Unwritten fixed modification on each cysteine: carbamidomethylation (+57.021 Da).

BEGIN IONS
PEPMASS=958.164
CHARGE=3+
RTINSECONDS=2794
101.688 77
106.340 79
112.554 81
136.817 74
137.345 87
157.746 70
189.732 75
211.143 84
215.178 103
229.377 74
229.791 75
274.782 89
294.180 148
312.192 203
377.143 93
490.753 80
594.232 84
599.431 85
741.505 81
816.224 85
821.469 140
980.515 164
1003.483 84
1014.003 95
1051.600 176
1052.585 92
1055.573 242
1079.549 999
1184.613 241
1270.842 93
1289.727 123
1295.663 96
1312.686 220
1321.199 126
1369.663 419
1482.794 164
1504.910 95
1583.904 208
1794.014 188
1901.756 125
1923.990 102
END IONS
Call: IGRTHTQDAVPLTLGQEFSGYVQQVK - 0.60
Precursor neutral mass: 2871.470 Da
Identified fragments:
y10	1184.613
y12	1369.663
b9^2+	490.753
b10	1079.549
int. PLT-H2O	294.180
int. PLT	312.192

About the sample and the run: Organism of origin: Homo sapiens. Digest: trypsin. Fragmentation = HCD.